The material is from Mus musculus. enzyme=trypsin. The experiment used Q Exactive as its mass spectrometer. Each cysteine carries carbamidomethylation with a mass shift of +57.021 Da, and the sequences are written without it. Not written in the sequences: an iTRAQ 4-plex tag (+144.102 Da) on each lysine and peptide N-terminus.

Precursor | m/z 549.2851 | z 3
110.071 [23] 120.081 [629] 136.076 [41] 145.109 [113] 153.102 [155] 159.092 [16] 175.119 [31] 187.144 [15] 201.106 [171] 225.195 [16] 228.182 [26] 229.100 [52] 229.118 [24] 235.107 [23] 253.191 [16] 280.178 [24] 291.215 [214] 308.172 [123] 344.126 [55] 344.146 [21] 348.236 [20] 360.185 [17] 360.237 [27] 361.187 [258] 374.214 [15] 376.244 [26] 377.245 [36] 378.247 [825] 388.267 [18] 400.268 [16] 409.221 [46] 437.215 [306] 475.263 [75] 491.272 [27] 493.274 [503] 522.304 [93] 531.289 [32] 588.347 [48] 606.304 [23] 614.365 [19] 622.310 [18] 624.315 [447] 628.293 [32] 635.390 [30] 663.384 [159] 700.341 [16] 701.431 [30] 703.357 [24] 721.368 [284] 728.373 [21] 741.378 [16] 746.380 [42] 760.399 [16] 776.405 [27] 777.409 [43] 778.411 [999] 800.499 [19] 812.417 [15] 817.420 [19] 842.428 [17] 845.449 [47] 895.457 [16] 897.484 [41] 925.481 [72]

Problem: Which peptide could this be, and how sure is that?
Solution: YELLDFPMDSK, 99%

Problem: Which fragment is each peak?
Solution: imm(F) (120.081), imm(Y) (136.076), whole tag (145.109), internal PM-CO (201.106), internal PM (229.100), internal LD (229.118), a1 (280.178), y1 (291.215), b1 (308.172), internal PMD (344.126), y2-H2O (360.237), y5++ (361.187), y2 (378.247), a2 (409.221), b2 (437.215), y3-H2O (475.263), y3 (493.274), a3 (522.304), y4-H2O (606.304), y4 (624.315), a4 (635.390), b4 (663.384), y5-H2O (703.357), y5 (721.368), b5-H2O (760.399), b5 (778.411), a6 (897.484), b6 (925.481)

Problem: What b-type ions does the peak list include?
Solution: b1, b2, b4, b5 and b6.

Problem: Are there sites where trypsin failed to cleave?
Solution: Missed sites: 0.